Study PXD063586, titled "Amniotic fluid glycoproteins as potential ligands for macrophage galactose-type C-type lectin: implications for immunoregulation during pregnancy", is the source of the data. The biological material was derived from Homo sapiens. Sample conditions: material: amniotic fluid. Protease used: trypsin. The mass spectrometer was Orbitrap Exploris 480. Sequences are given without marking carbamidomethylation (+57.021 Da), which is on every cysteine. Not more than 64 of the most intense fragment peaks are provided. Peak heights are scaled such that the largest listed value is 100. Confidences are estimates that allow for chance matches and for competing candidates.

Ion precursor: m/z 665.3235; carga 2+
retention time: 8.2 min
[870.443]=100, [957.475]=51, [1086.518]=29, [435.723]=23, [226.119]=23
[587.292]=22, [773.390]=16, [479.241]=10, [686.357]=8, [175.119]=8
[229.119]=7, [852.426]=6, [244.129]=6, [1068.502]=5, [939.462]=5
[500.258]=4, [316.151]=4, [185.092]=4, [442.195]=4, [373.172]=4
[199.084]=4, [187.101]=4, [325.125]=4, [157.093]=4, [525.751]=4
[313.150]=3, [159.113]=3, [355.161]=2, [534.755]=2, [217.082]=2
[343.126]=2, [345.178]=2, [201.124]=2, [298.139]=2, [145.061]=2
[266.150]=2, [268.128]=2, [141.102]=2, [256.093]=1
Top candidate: GSVESPSVSSTHR
Confidence: 0.99
Also possible: none found
Modifications: none
Intensity explained: 92%
Bond coverage: 9 of 12
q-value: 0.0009
Source protein: Insulin-like growth factor-binding protein 3 (IGFBP3, P17936)
Protein's organism: Homo sapiens
Neutral mass: 1328.632 Da
Order not shown by the fragments: G1-S2, S10-H12
Identified fragments:
145.061 → b2
175.119 → y1
185.092 → int(SP)
201.124 → int(VE-CO)
217.082 → int(ES)
226.119 → b3-H2O
229.119 → int(VE)
244.129 → b3
298.139 → int(SVE-H2O)
316.151 → int(SVE)
345.178 → a4
355.161 → b4-H2O
373.172 → b4
435.723 → y8(2+)
442.195 → b5-H2O
479.241 → y9(2+)
500.258 → y4
534.755 → y10-H2O(2+)
587.292 → y5
686.357 → y6
773.390 → y7
852.426 → y8-H2O
870.443 → y8
939.462 → y9-H2O
957.475 → y9
1068.502 → y10-H2O
1086.518 → y10